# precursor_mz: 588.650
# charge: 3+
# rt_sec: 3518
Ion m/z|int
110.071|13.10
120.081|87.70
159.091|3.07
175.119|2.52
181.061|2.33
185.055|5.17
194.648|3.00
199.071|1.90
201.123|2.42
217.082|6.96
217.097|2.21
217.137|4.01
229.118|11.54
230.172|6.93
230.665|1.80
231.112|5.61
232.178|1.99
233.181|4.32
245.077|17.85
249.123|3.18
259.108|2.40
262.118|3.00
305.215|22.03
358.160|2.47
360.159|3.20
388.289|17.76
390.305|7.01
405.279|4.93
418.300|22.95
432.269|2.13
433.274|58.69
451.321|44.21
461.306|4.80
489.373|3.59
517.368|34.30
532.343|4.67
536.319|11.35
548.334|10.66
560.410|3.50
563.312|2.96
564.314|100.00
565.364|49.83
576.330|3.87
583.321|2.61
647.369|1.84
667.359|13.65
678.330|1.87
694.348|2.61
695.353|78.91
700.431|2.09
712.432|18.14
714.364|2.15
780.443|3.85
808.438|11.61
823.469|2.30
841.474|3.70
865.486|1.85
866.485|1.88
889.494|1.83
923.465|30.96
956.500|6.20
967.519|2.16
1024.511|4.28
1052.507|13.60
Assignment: (+304.21)-QMMIDEFNK(+304.21)
Probability correct: 99%
Modifications: a TMTpro tag on the N-terminus and a TMTpro tag on K9
Chemical formula: C65[13C]14H128N14[15N]4O22S2
Calculated mass: 1762.9243 Da
Cleavages seen: 8 of 8
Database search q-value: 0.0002
Protein match: Kinesin-like protein KIF23 (KIF23, Q02241)
Taxon: Homo sapiens
Peak identities: [(451.321, "y1"), (565.364, "y2"), (712.432, "y3"), (841.474, "y4"), (956.500, "y5"), (433.274, "b1"), (564.314, "b2"), (695.353, "b3"), (808.438, "b4"), (923.465, "b5"), (1052.507, "b6"), (548.334, "y2-NH3"), (823.469, "y4-H2O"), (678.330, "b3-NH3"), (405.279, "a1"), (536.319, "a2"), (667.359, "a3"), (780.443, "a4"), (1024.511, "a6"), (201.123, "ID-CO internal"), (217.082, "DE-CO internal"), (229.118, "ID internal"), (245.077, "DE internal"), (262.118, "FN internal"), (358.160, "IDE internal"), (360.159, "MID internal"), (120.081, "imm F"), (305.215, "cleaved tag")]

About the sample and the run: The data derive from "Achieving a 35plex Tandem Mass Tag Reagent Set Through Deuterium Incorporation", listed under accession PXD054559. Source organism: Homo sapiens. Conditions of this sample: material: cells. Proteins were subjected to digestion with trypsin. The experiment used HCD for fragmentation.